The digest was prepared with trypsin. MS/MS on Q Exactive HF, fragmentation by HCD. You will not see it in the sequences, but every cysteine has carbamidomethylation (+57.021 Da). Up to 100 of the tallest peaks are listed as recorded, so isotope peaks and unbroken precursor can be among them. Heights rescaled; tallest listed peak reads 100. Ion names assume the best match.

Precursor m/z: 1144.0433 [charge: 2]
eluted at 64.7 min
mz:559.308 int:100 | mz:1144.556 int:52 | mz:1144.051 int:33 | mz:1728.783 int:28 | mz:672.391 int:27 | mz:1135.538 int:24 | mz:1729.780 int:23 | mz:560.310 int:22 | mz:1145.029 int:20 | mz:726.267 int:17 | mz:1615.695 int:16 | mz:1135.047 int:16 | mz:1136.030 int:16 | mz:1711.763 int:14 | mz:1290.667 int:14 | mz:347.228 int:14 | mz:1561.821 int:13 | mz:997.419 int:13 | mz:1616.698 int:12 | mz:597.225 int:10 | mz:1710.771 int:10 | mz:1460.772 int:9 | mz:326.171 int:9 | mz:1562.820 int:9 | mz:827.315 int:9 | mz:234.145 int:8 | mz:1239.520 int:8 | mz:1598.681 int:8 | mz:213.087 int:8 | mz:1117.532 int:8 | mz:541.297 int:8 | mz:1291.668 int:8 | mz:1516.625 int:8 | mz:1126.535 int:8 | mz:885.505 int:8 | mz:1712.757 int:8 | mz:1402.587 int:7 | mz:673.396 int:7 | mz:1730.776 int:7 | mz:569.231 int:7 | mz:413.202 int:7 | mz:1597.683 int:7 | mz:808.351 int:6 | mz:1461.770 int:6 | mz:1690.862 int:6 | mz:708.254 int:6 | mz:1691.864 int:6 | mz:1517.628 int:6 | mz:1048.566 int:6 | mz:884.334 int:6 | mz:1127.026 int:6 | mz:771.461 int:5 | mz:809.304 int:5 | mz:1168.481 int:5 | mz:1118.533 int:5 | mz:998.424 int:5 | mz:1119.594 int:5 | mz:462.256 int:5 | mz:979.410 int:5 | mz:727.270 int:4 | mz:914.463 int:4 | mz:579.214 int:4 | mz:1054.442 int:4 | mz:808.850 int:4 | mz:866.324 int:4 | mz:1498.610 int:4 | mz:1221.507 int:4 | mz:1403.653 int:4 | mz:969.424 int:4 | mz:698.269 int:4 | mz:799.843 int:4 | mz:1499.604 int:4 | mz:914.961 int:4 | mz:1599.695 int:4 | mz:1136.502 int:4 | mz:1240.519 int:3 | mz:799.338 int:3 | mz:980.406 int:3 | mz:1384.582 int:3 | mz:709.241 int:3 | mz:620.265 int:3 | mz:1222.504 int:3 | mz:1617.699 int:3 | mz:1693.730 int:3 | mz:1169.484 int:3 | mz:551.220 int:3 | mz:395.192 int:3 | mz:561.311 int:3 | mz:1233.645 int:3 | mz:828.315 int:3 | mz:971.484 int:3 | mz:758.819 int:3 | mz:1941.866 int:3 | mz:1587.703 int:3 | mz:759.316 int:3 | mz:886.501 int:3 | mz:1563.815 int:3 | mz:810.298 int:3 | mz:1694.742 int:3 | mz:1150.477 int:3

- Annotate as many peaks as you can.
  y2 +SK = 234.15, y3 +L = 347.23, y4 +D = 462.26, y5 +P = 559.31, y6 +L = 672.39, y7 +V = 771.46, y8 +N = 885.51, y9 +Y = 1048.57, y10 +A = 1119.59, y11 +N = 1233.65, y12 +G = 1290.67, y14 +GL = 1460.77, y15 +T = 1561.82, y16 +E = 1690.86, y17^2 +H = 914.46, y18^2 +N = 971.48, b5 = 597.23, b6 +E = 726.27, b7 +T = 827.32, b8 +G = 884.33, b9 +L = 997.42, b10 +G = 1054.44, b11 +N = 1168.48, b12 +A = 1239.52, b12^2 = 620.27, b13 +Y = 1402.59, b14 +N = 1516.63, b14^2 = 758.82, b15 +V = 1615.70, b15^2 = 808.35, b16 +L = 1728.78, y5-H2O = 541.30, b5-H2O = 579.21, b6-H2O = 708.25, b6-NH3 = 709.24, b7-H2O = 809.30, b8-H2O = 866.32, b9-H2O = 979.41, b11-H2O = 1150.48, b12-H2O = 1221.51, b13-H2O = 1384.58, b14-H2O = 1498.61, b15-H2O = 1597.68, b15-NH3 = 1598.68, b15-H2O^2 = 799.34, b15-NH3^2 = 799.84, b16-H2O = 1710.77, b16-NH3 = 1711.76, a5 = 569.23, a6 = 698.27, a9 = 969.42, a15 = 1587.70, precursor-H2O^2 = 1135.05, precursor^2 = 1144.05, int(PD) = 213.09, int(LPD) = 326.17, int(PDLS) = 413.20, y5+i = 560.31, y5+2i = 561.31, y6+i = 673.40, b6+i = 727.27, b14^2+i = 759.32, b15^2+i = 808.85, b7+i = 828.32, y8+i = 886.50, y17^2+i = 914.96, b9-H2O+i = 980.41, b9+i = 998.42, precursor^2+i = 1144.56, b11+i = 1169.48, b12-H2O+i = 1222.50, b12+i = 1240.52, y12+i = 1291.67, y14+i = 1461.77, b14-H2O+i = 1499.60, b14+i = 1517.63, y15+i = 1562.82, y15+2i = 1563.82, b15-NH3+i = 1599.70, b15+i = 1616.70, b15+2i = 1617.70, y16+i = 1691.86, b16-NH3+i = 1712.76, b16+i = 1729.78, b16+2i = 1730.78

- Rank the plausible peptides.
  ESENHETGLGNAYNVLPDLSK (0.99)

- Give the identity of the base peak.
  The annotation at m/z 559.308 is y5, which stands for the last 5 residues (PDLSK), charge 1+.

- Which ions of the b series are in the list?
  b5, b6, b7, b8, b9, b10, b11, b12, b13, b14, b15 and b16.

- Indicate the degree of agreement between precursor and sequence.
  A theoretical m/z of 1144.0455 puts the error at -1.9 ppm.